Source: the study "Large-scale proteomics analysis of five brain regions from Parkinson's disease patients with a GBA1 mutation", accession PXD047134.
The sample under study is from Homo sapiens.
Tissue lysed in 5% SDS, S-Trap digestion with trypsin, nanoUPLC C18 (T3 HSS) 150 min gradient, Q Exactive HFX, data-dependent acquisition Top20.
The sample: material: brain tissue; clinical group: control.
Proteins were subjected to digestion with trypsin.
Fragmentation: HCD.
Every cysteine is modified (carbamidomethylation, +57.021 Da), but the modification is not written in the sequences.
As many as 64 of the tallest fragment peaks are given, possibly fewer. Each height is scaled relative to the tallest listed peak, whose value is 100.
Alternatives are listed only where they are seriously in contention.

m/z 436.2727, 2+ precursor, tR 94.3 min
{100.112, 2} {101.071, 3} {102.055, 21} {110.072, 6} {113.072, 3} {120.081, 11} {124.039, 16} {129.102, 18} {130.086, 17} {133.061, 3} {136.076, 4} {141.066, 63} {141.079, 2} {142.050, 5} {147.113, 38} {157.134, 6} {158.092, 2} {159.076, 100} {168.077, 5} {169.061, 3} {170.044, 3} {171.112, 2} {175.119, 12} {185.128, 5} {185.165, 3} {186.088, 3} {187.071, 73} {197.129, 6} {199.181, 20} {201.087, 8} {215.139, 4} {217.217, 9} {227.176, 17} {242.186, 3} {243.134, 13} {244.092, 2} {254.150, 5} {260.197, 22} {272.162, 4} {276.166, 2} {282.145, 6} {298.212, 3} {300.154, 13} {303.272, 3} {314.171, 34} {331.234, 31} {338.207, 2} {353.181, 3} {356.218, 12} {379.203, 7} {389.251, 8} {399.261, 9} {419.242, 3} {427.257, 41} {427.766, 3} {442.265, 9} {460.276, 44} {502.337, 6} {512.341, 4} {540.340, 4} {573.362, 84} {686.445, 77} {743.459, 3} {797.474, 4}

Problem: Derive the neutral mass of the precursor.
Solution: Using (m/z − 1.00728) × 2, the mass is 870.531 Da.

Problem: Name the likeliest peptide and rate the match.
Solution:
1) QGIALLTR (confidence 0.99)

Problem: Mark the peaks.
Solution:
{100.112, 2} [unassigned] {101.071, 3} [a1] {102.055, 21} [unassigned] {110.072, 6} [unassigned] {113.072, 3} [unassigned] {120.081, 11} [unassigned] {124.039, 16} [unassigned] {129.102, 18} [unassigned] {130.086, 17} [unassigned] {133.061, 3} [unassigned] {136.076, 4} [unassigned] {141.066, 63} [unassigned] {141.079, 2} [unassigned] {142.050, 5} [unassigned] {147.113, 38} [unassigned] {157.134, 6} [unassigned] {158.092, 2} [a2] {159.076, 100} [unassigned] {168.077, 5} [b2-H2O] {169.061, 3} [b2-NH3] {170.044, 3} [unassigned] {171.112, 2} [unassigned] {175.119, 12} [y1] {185.128, 5} [unassigned] {185.165, 3} [unassigned] {186.088, 3} [b2] {187.071, 73} [unassigned] {197.129, 6} [unassigned] {199.181, 20} [unassigned] {201.087, 8} [unassigned] {215.139, 4} [unassigned] {217.217, 9} [unassigned] {227.176, 17} [unassigned] {242.186, 3} [unassigned] {243.134, 13} [unassigned] {244.092, 2} [unassigned] {254.150, 5} [unassigned] {260.197, 22} [unassigned] {272.162, 4} [unassigned] {276.166, 2} [y2] {282.145, 6} [b3-NH3] {298.212, 3} [internal-IAL] {300.154, 13} [unassigned] {303.272, 3} [unassigned] {314.171, 34} [unassigned] {331.234, 31} [unassigned] {338.207, 2} [unassigned] {353.181, 3} [b4-NH3] {356.218, 12} [unassigned] {379.203, 7} [unassigned] {389.251, 8} [y3] {399.261, 9} [internal-ALLT] {419.242, 3} [unassigned] {427.257, 41} [unassigned] {427.766, 3} [unassigned] {442.265, 9} [unassigned] {460.276, 44} [unassigned] {502.337, 6} [y4] {512.341, 4} [unassigned] {540.340, 4} [unassigned] {573.362, 84} [unassigned] {686.445, 77} [unassigned] {743.459, 3} [unassigned] {797.474, 4} [unassigned]